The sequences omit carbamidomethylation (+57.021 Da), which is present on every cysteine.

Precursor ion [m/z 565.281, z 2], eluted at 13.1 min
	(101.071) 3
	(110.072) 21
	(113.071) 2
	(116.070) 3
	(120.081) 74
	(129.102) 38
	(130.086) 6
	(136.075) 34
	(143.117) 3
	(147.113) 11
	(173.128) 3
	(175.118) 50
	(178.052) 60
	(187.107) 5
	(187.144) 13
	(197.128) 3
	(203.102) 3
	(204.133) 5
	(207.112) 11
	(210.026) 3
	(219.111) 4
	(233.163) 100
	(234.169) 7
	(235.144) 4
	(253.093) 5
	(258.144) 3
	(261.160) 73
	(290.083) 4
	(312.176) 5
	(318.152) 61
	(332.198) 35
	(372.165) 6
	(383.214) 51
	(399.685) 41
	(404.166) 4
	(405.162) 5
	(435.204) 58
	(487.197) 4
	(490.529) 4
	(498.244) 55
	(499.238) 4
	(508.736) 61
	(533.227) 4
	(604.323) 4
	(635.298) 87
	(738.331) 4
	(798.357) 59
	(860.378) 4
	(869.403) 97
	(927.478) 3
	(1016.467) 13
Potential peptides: {"LFAYHDAHR": 0.99}
Intensity explained: 81%; Species: Bacillus subtilis; Observed mass: 1128.547 Da
Fragment matches: 233.16 a2+, 869.40 y7+, 635.30 y5+, 120.08 imm(F), 261.16 b2+, 508.74 y8++, 318.15 y5++, 798.36 y6+, 435.20 y7++, 498.24 y4+, 383.21 y3+, 175.12 y1+, 399.69 y6++, 332.20 b3+, 136.08 imm(Y), 110.07 imm(H), 1016.47 y8+, 372.17 internal AYH, 312.18 y2+, 253.09 internal HD, 219.11 internal FA

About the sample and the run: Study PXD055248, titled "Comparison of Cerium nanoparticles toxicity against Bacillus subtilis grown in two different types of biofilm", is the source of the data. Sample from Bacillus subtilis. Experimental condition: strain: NCIB3610. Digestion protease: trypsin. Run on Q Exactive.